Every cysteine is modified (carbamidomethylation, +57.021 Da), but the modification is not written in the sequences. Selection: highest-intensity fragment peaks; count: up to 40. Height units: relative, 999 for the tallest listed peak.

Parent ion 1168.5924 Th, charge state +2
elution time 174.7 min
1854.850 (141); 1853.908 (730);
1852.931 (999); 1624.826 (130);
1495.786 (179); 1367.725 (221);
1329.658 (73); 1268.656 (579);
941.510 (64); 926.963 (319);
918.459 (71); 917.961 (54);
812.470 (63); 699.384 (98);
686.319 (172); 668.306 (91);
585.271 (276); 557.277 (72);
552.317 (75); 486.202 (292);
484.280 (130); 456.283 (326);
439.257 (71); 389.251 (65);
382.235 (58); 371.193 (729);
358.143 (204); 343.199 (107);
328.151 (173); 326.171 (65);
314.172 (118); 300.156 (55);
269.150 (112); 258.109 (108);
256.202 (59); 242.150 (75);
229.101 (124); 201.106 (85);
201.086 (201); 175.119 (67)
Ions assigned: [(175.119, "y1+ +R"), (389.251, "y3+ +LT"), (552.317, "y4+ +Y"), (699.384, "y5+ +F"), (812.470, "y6+ +I"), (941.510, "y7+ +E"), (1268.656, "y10+ +TPE"), (1367.725, "y11+ +V"), (1495.786, "y12+ +Q"), (1624.826, "y13+ +E"), (1852.931, "y15+ +PM"), (926.963, "y15++"), (201.086, "b2+ +AE"), (314.172, "b3+ +L"), (371.193, "b4+ +G"), (484.280, "b5+ +I"), (917.961, "y15-H2O++"), (343.199, "a4+"), (456.283, "a5+"), (201.106, "internal-PM-CO"), (229.101, "internal-PM"), (258.109, "internal-EQ"), (300.156, "internal-ELG"), (328.151, "internal-TPE"), (358.143, "internal-PME"), (486.202, "internal-PMEQ"), (585.271, "internal-PMEQV"), (686.319, "internal-PMEQVT"), (918.459, "y15-H2O++ isotope")]
Ranking: {"AELGIPMEQVTPEEIFYLTR": "99%"}
PTMs: none; Precursor error: -2.9 ppm; Source protein: isopentenyl-diphosphate Delta-isomerase (IDI2, A0A8V0XM86); Position in protein: 168-187

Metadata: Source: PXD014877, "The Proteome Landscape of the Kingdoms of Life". The sample: organism: Gallus gallus; fraction: high-pH fraction 7. The digestion used trypsin. Tandem mass spectra were obtained on Q Exactive by means of HCD fragmentation.